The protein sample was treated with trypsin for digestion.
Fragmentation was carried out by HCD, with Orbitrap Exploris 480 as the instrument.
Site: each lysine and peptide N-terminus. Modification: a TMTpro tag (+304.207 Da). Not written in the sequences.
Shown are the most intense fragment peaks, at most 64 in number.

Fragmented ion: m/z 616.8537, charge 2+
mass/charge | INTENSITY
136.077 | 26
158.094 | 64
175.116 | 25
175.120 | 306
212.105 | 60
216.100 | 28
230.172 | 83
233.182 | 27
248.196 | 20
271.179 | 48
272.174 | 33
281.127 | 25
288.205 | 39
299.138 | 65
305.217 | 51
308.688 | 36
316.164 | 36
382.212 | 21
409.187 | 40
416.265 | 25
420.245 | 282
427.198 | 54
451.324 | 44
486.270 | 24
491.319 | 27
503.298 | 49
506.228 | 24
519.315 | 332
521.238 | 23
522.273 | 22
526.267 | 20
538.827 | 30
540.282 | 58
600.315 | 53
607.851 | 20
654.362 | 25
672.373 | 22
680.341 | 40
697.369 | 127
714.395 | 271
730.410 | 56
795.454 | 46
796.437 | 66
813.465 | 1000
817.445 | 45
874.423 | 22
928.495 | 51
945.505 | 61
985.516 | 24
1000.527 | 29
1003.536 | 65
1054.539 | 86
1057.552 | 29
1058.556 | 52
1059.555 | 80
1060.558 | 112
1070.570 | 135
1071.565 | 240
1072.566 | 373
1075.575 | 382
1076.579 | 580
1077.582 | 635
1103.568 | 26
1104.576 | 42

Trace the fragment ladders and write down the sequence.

The precursor sits at m/z 616.8537 with charge 2+, so the neutral mass is 1231.693 Da.

y ladder, read from the C-terminal end, beginning with water plus a proton (19.018):
y1 175.120: +156.102 = R
y2 288.205: +113.085 = L/I
y3 416.265: +128.060 = Q
y4 503.298: +87.033 = S
y6 714.395: +211.097 = perhaps N + P (order unknown)
y7 813.465: +99.070 = V
Subtracting the last y ion from MH+: 419.24 = D with the terminal +304.21

Starting from a proton (1.007), the b series reads from the N-terminus:
b1 420.245: +419.238 = D with the terminal +304.21
b2 519.315: +99.070 = V
b4 730.410: +211.095 = perhaps N + P (order unknown)
b5 817.445: +87.035 = S
b6 945.505: +128.060 = Q
Spacing between the final b ion and MH+ minus water: 269.18 = perhaps L/I + R (order unknown)

Reading, N- to C-terminus: DV{211.095}SQLR (unresolved stretches are given as masses). Leu and Ile weigh the same, so both are written L.

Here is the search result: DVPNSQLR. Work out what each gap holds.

211.095 Da is PN, whose residues add up to 211.096.
Its calculated mass is 1231.685 Da, and the precursor gives 1231.693.

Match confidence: 99%
Ion assignments: 158.094: y1-NH3; 175.120: y1; 212.105: int. PN; 216.100: int. SQ; 271.179: y2-NH3; 281.127: int. PNS-H2O; 288.205: y2; 299.138: int. PNS; 305.217: whole tag; 416.265: y3; 420.245: b1; 427.198: int. PNSQ; 486.270: y4-NH3; 491.319: a2; 503.298: y4; 519.315: b2; 540.282: int. PNSQL; 600.315: y5-NH3; 607.851: p-H2O 2+; 697.369: y6-NH3; 714.395: y6; 730.410: b4; 795.454: y7-H2O; 796.437: y7-NH3; 813.465: y7; 817.445: b5; 945.505: b6